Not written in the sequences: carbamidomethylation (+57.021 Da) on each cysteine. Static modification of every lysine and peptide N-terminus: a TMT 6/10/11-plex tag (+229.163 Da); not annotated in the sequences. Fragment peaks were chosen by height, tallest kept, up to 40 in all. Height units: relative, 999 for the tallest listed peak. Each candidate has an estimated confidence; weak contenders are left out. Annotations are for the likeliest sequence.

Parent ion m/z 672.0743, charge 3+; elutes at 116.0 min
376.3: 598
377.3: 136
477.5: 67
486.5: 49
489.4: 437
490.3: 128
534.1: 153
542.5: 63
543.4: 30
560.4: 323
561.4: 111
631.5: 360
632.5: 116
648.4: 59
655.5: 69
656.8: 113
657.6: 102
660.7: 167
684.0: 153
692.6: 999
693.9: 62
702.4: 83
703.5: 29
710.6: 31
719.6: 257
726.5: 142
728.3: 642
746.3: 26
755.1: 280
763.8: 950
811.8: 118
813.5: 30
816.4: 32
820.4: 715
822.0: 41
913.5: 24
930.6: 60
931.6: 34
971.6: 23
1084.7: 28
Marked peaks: 376.3 (y1), 377.3 (y1 isotope), 477.5 (b8-H2O++), 486.5 (b8++), 489.4 (y2), 490.3 (y2 isotope), 534.1 (b9-H2O++), 560.4 (y3), 561.4 (y3 isotope), 631.5 (y4), 632.5 (y4 isotope), 655.5 (b4), 656.8 (b11++), 692.6 (b12++), 702.4 (y5), 703.5 (y5 isotope), 726.5 (b5), 728.3 (b13++), 763.8 (b14++), 813.5 (b6), 816.4 (y6), 820.4 (b15++), 913.5 (y7-NH3), 930.6 (y7), 931.6 (y7 isotope), 971.6 (b8), 1084.7 (b9)
Ranking:
1. VVNIASGTLNNAAALK, 0.99
Molecular formula: C83[13C]8H158N22[15N]2O26; Monoisotopic mass: 2013.1988 Da; Share of listed intensity explained: 82%; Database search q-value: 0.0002; Order not shown by the fragments: V1-I4, G7-T8

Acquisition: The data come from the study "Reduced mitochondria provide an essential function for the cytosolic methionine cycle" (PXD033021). The sample derives from Paratrimastix pyriformis. The sample: material: cells; tmt channels: differential centrifugation subcellular fractions (LOPIT). enzyme=trypsin. Measured on Orbitrap Fusion (CID). Fragment masses are of low resolution, good to about 0.5 m/z.